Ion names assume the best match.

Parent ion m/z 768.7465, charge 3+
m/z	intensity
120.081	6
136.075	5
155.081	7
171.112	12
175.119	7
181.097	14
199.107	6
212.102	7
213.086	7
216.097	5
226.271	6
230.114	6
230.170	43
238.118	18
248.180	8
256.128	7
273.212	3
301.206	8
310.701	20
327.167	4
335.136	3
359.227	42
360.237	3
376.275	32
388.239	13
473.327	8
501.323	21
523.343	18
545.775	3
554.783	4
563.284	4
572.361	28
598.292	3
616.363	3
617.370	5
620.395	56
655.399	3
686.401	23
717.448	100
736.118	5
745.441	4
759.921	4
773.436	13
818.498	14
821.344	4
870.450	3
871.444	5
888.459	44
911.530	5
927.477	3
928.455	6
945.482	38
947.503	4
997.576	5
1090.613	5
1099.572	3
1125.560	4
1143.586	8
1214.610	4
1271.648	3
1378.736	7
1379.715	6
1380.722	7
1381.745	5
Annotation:
376.275 y1 +K(+229.16)
523.343 y2 +F
620.395 y3 +P
310.701 y3++
717.448 y4 +P
359.227 y4++
818.498 y5 +T
1090.613 y8 +GSQ
301.206 b1 +(+229.16)-A
388.239 b2 +S
501.323 b3 +I
572.361 b4 +A
686.401 b5 +N
773.436 b6 +S
888.459 b7 +D
945.482 b8 +G
1143.586 b10 +PT
1214.610 b11 +A
1271.648 b12 +G
870.450 b7-H2O
927.477 b8-H2O
928.455 b8-NH3
273.212 a1
473.327 a3
745.441 a6
155.081 internal-GP
171.112 internal-PT-CO
181.097 internal-PT-H2O
199.107 internal-PT
212.102 internal-QT-H2O
216.097 internal-SQ
230.114 internal-QT
238.118 internal-GPT-H2O
256.128 internal-GPT
327.167 internal-QTP
120.081 Imm-F
230.170 cleaved tag
Best hit: (+229.16)-ASIANSDGPTAGSQTPPFK(+229.16)
Estimated confidence: 0.99
Also possible: none found
PTMs: a TMT 6/10/11-plex tag on the N-terminus and a TMT 6/10/11-plex tag on K19
Molecular formula: C95[13C]8H164N24[15N]2O33
Mass error: +0.6 ppm
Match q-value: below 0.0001
Protein's organism: Homo sapiens
Observed mass: 2303.218 Da
Order not shown by the fragments: P9-T10, S13-Q14

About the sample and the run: Sample from Homo sapiens. Digestion: trypsin. Run on Orbitrap Fusion, fragmented with HCD.